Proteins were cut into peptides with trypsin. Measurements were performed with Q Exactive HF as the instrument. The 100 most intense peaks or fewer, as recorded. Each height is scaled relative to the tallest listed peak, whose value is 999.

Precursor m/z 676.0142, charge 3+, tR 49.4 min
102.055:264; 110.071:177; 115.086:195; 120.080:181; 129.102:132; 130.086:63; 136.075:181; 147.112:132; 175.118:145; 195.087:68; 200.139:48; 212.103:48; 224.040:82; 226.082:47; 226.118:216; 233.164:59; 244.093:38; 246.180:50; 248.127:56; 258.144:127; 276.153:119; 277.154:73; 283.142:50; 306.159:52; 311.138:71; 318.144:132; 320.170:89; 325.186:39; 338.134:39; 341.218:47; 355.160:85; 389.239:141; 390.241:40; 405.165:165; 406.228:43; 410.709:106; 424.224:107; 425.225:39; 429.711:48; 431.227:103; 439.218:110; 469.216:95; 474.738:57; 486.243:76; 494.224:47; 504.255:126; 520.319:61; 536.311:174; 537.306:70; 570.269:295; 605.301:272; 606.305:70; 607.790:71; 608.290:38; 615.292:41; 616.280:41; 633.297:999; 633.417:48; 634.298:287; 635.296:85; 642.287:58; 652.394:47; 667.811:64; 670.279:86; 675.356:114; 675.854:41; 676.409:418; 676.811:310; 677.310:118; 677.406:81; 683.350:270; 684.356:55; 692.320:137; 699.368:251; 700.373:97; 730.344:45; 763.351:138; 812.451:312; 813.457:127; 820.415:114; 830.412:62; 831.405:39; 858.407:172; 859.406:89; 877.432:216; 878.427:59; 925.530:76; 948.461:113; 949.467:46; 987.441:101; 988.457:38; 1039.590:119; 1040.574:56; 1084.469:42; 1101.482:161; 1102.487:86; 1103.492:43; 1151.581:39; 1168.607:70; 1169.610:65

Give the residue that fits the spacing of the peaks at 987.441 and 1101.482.
Delta = 114.041; match: asparagine (N) (residue mass 114.043).

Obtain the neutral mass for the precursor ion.
It is 2025.021 Da, since (m/z − 1.00728) × 3 gives that value.

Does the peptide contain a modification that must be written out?
Nope.

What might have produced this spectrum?
RYPSEPQENILYFIEK 99%

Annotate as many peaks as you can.
y1 = 147.11, y2 = 276.15, y3 = 389.24, y4 = 536.31, y5 = 699.37, y6 = 812.45, y7 = 925.53, y8 = 1039.59, y9 = 1168.61, b2 = 320.17, b4 = 504.26, b5 = 633.30, b6 = 730.34, b7 = 858.41, b7^2 = 429.71, b8 = 987.44, b8^2 = 494.22, b9 = 1101.48, b10^2 = 607.79, y1-H2O = 129.10, y1-NH3 = 130.09, y2-H2O = 258.14, y9-NH3 = 1151.58, b4-H2O = 486.24, b5-H2O = 615.29, b5-NH3 = 616.28, b9-NH3 = 1084.47, a5 = 605.30, a7 = 830.41, internal EN-H2O = 226.08, internal PQ = 226.12, internal EN = 244.09, internal LY = 277.15, internal YF-CO = 283.14, internal YF = 311.14, internal NIL = 341.22, internal EPQ = 355.16, internal LYF = 424.22, internal ILYF = 537.31, imm. E = 102.06, imm. F = 120.08, imm. Y = 136.08, y3 isotope = 390.24, internal LYF isotope = 425.23, a5 isotope = 606.31, b10^2 isotope = 608.29, b5 isotope = 634.30, b5 2nd isotope = 635.30, y5 isotope = 700.37, y6 isotope = 813.46, b7 isotope = 859.41, b9 isotope = 1102.49, b9 2nd isotope = 1103.49, y9 isotope = 1169.61

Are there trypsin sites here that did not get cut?
1 (after R1).

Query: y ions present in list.
y1, y2, y3, y4, y5, y6, y7, y8 and y9.

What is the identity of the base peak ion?
The peak at m/z 633.297 is the ion b5, which here means the first 5 residues (RYPSE), charge 1+.